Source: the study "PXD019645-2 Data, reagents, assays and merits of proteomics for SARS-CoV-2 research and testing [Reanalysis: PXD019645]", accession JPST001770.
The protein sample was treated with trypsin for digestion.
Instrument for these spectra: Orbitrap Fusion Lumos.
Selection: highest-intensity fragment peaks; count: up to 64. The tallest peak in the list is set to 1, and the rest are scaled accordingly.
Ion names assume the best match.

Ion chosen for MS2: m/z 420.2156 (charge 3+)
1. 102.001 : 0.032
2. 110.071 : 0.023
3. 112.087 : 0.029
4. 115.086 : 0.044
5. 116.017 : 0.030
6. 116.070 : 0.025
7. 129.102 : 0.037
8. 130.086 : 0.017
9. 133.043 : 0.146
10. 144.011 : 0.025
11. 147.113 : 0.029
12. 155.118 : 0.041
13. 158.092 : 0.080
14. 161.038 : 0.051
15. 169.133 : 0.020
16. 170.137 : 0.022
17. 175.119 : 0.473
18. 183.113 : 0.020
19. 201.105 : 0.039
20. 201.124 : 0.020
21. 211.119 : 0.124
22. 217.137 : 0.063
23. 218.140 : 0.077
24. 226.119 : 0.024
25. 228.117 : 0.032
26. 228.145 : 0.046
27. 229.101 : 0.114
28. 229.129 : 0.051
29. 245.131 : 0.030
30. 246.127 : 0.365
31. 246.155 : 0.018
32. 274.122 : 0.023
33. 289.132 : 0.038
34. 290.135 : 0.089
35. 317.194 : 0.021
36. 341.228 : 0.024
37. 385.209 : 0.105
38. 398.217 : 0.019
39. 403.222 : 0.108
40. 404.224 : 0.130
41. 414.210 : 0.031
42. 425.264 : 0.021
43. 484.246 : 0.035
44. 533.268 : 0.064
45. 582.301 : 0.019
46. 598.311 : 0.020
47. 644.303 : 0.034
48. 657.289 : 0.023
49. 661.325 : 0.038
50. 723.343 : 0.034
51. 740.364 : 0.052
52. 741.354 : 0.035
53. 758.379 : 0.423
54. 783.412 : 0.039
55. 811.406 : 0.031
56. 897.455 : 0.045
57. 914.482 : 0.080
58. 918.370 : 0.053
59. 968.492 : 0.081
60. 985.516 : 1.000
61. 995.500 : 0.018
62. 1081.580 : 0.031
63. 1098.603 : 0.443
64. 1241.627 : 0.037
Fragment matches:
ion	m/z
R-NH3 immonium	112.087
a1	133.043
y1-NH3	158.092
y1	175.119
int PQ	226.119
y2-H2O	228.145
y2-NH3	229.129
a2	246.127
y2	246.155
b2	274.122
y3	317.194
int LAR	341.228
y4	404.224
parent-H2O+++	414.210
y5	533.268
b5	598.311
y6-NH3	644.303
y6	661.325
y7-H2O	740.364
y7-NH3	741.354
y7	758.379
y8-NH3	897.455
y8	914.482
y9-NH3	968.492
y9	985.516
y10-NH3	1081.580
y10	1098.603
Plausible peptides:
#1 C[+57.0215]LARPQESAAR | 99%
Elemental formula: C50H87N19O17S
Theoretical neutral mass: 1257.6248 Da
Intensity explained: 71%
Bonds covered: 10 of 10
Measured neutral mass: 1257.625 Da
Order not fixed by the main ion series: none